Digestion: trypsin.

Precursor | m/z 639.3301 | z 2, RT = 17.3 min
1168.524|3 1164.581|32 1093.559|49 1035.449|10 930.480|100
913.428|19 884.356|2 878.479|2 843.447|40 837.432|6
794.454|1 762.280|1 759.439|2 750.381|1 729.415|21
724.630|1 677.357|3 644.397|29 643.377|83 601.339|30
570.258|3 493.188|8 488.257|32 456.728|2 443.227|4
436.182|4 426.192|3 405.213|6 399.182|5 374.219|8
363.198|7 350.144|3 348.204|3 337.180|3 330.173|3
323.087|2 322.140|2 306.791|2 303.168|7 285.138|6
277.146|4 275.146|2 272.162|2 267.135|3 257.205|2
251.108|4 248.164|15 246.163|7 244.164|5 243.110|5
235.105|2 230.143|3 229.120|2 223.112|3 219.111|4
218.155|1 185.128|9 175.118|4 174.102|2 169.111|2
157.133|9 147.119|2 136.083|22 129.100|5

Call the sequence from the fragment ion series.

From precursor m/z 639.3301 and charge 2+, the neutral mass comes to 1276.646 Da.

Start at 19.018 (water plus a proton) and follow the y series from the C-terminus:
y1 175.118: +156.100 = R
y3 374.219: +199.101 = maybe A + Q; order not shown
y4 488.257: +114.038 = N
y5 601.339: +113.082 = L/I
y7 843.447: +242.108 = maybe E + L/I, or N + Q; order not shown
y8 930.480: +87.033 = S
y9 1093.559: +163.079 = Y
y10 1164.581: +71.022 = A
MH+ minus the last y ion: 113.07 = L/I

These singly charged ions give only part of the sequence: LAYS[242.108]LN[199.101]R. L = Leu or Ile.

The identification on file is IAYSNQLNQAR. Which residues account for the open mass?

- NQ: calculated 242.102, observed 242.108
- QA: calculated 199.096, observed 199.101
The whole peptide comes to 1276.652 Da, against 1276.646 measured.

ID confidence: almost certain, 99%
Peak identities: 175.118 [y1], 374.219 [y3], 488.257 [y4], 601.339 [y5], 843.447 [y7], 930.480 [y8], 1093.559 [y9], 1164.581 [y10], 185.128 [b2], 456.728 [y8-18^2], 157.133 [a2], 243.110 [internal NQ], 322.140 [internal AYS], 436.182 [internal AYSN], 443.227 [internal SNQL]